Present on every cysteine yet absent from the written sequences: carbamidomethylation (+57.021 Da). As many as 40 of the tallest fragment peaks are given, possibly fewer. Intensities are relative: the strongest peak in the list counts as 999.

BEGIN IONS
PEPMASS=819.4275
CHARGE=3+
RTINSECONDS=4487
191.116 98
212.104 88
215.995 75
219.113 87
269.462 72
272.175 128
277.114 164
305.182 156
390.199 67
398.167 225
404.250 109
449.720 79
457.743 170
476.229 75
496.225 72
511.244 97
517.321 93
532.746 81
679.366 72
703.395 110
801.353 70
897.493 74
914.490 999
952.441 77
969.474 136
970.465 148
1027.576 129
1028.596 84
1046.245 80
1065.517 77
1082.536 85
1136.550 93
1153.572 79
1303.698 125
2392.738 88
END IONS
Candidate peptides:
1. QKAEETGGPALAFELPNGEIVTGK | 0.90
Mods: none | Theoretical neutral mass: 2455.2595 Da | Cleavages seen: 10 of 23 | Protein: UPF0371 protein SPD_0310 (SPD_0310, Q04MC1) | Residues: 350-373 | Taxon: Streptococcus pneumoniae
Annotation:
- int AF-CO, 191.116
- int PN, 212.104
- int AF, 219.113
- y3, 305.182
- int FEL, 390.199
- int PNGE, 398.167
- y4, 404.250
- b9++, 449.720
- y9++, 457.743
- b10-H2O++, 476.229
- y13-NH3++, 679.366
- y7, 703.395
- y9, 914.490
- b10-NH3, 952.441
- b10, 969.474
- b19++, 970.465
- y10, 1027.576
- b11-NH3, 1065.517
- b11, 1082.536
- b12-NH3, 1136.550
- b12, 1153.572
- y12, 1303.698

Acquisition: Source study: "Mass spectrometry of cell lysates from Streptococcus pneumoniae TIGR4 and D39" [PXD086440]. Species listed for the study: Streptococcus pneumoniae TIGR4 and Streptococcus pneumoniae D39. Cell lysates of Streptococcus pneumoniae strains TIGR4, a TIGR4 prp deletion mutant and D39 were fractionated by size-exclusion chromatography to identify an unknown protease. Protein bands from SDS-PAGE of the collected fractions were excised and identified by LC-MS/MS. Sample details: strain: D39; genotype: wild type; material: cell lysate; extract: size-exclusion fractions 4-5, >10 kDa, SDS-PAGE band. Protein cleavage by trypsin. Acquisition was done on Q Exactive HF.